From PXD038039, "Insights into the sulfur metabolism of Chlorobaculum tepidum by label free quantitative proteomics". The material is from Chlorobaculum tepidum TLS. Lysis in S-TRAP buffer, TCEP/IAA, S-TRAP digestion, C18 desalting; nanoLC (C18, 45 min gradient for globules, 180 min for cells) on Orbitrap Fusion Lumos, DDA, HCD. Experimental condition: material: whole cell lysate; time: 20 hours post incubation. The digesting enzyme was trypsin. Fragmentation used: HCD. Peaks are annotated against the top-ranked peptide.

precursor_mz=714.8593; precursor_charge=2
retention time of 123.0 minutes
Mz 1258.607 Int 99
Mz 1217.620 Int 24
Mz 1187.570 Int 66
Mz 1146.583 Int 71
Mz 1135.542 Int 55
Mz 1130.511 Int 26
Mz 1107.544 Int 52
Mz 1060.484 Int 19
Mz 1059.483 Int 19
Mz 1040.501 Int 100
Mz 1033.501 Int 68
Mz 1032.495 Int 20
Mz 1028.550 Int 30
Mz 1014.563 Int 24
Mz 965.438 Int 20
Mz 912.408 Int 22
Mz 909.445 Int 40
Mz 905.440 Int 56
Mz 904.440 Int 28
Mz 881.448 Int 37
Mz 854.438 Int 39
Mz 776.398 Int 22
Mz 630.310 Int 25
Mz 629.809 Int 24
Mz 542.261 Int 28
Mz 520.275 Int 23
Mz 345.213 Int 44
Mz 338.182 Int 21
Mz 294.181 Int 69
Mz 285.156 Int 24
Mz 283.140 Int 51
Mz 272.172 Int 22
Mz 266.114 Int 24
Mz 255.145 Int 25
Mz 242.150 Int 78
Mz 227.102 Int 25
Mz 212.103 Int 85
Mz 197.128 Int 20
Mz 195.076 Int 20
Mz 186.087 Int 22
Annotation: 242.150 -> b3, 294.181 -> y2, 542.261 -> y4, 629.809 -> y11²⁺, 630.310 -> y11²⁺ iso1, 854.438 -> y7, 1040.501 -> y9, 1107.544 -> a11, 1135.542 -> b11, 1187.570 -> y10, 1258.607 -> y11
Suggested sequence: AVAFGEALQPEFK and a sodium ion in place of a proton (+21.982 Da), position not fixed by the fragments (probable, 90%)
Protein's organism: Chlorobaculum tepidum
Precursor neutral mass: 1427.704 Da